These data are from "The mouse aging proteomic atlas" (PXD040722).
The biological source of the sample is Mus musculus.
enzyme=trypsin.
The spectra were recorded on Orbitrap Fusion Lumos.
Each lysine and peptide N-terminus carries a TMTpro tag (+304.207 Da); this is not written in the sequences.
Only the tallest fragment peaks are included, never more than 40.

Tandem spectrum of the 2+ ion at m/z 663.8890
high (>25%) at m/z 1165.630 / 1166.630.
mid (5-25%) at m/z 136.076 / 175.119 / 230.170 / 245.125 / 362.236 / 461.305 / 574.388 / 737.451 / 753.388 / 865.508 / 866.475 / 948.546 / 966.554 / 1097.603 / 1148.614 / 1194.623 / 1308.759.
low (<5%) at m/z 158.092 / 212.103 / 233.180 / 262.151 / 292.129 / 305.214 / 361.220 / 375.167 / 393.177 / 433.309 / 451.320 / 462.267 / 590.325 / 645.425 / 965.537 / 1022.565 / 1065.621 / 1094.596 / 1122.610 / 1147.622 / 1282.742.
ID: GVLYQTVSR (confidence 99%)
Formula: C53[13C]7H100N14[15N]2O17
Explained intensity: 45%
Protein's organism: Mus musculus
Residues whose order the peaks leave open: none
Identified fragments: immonium Y = 136.076, y1-NH3 = 158.092, y1 = 175.119, y2-NH3 = 245.125, y2 = 262.151, int. YQ = 292.129, whole tag = 305.214, y3 = 361.220, b1 = 362.236, int. YQT-H2O = 375.167, int. YQT = 393.177, a2 = 433.309, b2 = 461.305, y4 = 462.267, b3 = 574.388, y5 = 590.325, b4 = 737.451, y6 = 753.388, b5 = 865.508, y7 = 866.475, b6-H2O = 948.546, y8 = 965.537, b6 = 966.554, b7 = 1065.621